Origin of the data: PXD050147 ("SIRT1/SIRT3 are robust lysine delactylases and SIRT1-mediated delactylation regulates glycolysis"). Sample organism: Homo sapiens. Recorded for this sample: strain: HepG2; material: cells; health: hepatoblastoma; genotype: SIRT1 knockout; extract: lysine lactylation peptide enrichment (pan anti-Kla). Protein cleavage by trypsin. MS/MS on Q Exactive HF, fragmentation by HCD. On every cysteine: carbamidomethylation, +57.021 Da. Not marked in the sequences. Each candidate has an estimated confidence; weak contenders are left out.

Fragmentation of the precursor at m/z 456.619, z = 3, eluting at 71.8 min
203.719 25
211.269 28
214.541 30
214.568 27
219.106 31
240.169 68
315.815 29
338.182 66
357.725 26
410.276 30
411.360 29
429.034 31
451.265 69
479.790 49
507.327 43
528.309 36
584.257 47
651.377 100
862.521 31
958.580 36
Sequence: ALKPPPIK(lac)LYR
Probability: 75%
Identified fragments:
203.719 25 ?
211.269 28 ?
214.541 30 ?
214.568 27 ?
219.106 31 ?
240.169 68 ?
315.815 29 ?
338.182 66 y2
357.725 26 ?
410.276 30 b4
411.360 29 ?
429.034 31 ?
451.265 69 y3
479.790 49 y7++
507.327 43 b5
528.309 36 y8++
584.257 47 ?
651.377 100 y4
862.521 31 ?
958.580 36 y7